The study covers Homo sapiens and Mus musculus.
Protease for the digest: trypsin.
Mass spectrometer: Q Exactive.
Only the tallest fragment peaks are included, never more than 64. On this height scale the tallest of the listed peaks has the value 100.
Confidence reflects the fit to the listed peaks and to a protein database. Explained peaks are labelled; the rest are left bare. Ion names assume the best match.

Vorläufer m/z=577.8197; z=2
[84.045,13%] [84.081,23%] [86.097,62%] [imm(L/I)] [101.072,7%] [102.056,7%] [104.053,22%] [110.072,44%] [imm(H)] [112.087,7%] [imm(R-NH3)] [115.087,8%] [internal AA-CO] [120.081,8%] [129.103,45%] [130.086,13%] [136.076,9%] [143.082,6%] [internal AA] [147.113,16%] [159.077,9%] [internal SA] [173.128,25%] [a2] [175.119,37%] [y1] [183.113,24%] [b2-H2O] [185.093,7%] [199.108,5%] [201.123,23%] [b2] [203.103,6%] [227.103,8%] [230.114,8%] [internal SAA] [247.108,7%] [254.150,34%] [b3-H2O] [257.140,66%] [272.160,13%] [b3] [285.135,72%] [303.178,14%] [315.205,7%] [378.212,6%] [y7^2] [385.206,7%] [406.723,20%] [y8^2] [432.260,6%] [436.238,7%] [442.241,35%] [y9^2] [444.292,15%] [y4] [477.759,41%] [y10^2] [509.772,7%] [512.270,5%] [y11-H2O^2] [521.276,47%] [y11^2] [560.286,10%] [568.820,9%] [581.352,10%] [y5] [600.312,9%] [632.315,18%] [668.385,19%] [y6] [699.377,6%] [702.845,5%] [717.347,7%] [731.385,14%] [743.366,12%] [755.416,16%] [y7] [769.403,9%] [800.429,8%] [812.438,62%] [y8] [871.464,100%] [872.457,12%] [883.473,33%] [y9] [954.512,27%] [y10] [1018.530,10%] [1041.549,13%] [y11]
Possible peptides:
#1 LSAAGSSHGLVR | 99%
PTMs: none | Elemental formula: C48H83N17O16 | Share of listed intensity explained: 52% | Cleavages seen: 9 of 11 | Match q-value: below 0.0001 | Protein's organism: Homo sapiens | Measured neutral mass: 1153.625 Da | Order not fixed by the main ion series: G9-V11